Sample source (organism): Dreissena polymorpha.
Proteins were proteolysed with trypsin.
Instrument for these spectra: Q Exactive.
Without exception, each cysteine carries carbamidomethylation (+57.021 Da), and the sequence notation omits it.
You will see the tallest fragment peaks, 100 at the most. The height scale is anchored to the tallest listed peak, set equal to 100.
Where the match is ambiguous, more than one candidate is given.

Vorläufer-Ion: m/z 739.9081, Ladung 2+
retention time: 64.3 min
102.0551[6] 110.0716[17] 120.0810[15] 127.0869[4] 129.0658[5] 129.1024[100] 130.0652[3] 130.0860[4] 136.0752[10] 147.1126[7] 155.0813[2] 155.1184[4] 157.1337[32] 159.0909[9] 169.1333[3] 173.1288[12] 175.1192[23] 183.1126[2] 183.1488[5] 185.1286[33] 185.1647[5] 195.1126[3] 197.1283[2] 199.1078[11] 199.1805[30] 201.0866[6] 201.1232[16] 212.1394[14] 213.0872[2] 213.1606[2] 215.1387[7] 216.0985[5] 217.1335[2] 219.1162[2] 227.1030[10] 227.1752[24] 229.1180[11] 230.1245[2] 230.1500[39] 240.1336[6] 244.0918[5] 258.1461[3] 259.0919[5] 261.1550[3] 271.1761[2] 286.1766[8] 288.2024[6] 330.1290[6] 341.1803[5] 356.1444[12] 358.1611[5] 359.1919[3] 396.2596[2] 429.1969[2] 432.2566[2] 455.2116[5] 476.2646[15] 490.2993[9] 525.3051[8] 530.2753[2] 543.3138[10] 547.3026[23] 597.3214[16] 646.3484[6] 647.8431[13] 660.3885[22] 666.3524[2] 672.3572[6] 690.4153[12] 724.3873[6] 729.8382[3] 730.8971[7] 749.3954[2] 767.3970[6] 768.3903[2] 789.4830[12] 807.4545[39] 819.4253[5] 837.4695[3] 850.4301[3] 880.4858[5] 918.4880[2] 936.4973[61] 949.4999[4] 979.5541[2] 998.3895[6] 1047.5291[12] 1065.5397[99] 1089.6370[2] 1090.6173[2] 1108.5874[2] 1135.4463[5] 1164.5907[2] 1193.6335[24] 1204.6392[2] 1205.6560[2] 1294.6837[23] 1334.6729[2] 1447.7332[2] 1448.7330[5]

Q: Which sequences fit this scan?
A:
#1 ALTKEEFLAGMLR (prob. 99%)

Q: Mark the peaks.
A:
- y1, 175.1192
- y2, 288.2024
- y4, 476.2646
- y5, 547.3026
- y6, 660.3885
- y7, 807.4545
- y8, 936.4973
- y9, 1065.5397
- y10, 1193.6335
- y10++, 597.3214
- y11, 1294.6837
- y11++, 647.8431
- b2, 185.1286
- b3, 286.1766
- b5, 543.3138
- b6, 672.3572
- b7, 819.4253
- y2-NH3, 271.1761
- y5-NH3, 530.2753
- y8-H2O, 918.4880
- y9-H2O, 1047.5291
- b4-H2O, 396.2596
- b5-H2O, 525.3051
- a2, 157.1337
- precursor-H2O++, 730.8971
- internal AG, 129.0658
- internal LT-H2O, 197.1283
- internal TK-H2O, 212.1394
- internal LT, 215.1387
- internal TK, 230.1500
- internal KE-H2O, 240.1336
- internal KE, 258.1461
- internal EE, 259.0919
- internal TKE-H2O, 341.1803
- internal TKE, 359.1919
- immonium E, 102.0551
- immonium F, 120.0810

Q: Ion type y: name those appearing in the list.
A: y1, y2, y4, y5, y6, y7, y8, y9, y10 and y11.